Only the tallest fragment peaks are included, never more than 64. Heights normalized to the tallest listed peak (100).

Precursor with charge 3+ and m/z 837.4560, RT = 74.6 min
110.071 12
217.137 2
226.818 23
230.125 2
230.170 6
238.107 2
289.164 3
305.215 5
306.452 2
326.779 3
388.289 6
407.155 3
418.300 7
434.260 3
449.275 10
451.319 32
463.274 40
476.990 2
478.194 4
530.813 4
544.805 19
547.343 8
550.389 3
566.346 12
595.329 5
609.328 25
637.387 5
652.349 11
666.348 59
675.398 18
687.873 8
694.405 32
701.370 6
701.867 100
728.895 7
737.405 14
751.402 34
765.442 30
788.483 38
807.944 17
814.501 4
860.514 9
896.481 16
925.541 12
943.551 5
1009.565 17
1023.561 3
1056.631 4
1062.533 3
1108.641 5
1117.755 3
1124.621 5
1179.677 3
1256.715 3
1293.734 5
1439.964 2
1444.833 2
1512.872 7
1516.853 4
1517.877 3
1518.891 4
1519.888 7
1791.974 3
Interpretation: (+304.21)-ELQLHYENAVLMAGADK(+304.21)
Reliability: 99%
Precursor mass error: -1.4 ppm; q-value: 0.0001; Measured neutral mass: 2509.346 Da
What each peak is:
110.07,H immonium
305.22,tag ion
407.16,int. YEN
434.26,b1
451.32,y1
463.27,b5++
478.19,int. YENA
544.81,b6++
547.34,b2
566.35,y2
609.33,b7++
637.39,y3
666.35,b8++
675.40,b3
694.41,y4
701.87,b9++
751.40,b10++
765.44,y5
788.48,b4
807.94,b11++
896.48,y6
925.54,b5
1009.57,y7
1108.64,y8
1179.68,y9

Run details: organism=Bdellovibrio bacteriovorus HD100. Sample conditions: strain: HD100 and K-12 MG1655; material: cell pellet; genotype: wild type; medium: Ca/HEPES buffer. Protease used: trypsin. MS used: Orbitrap Fusion Lumos.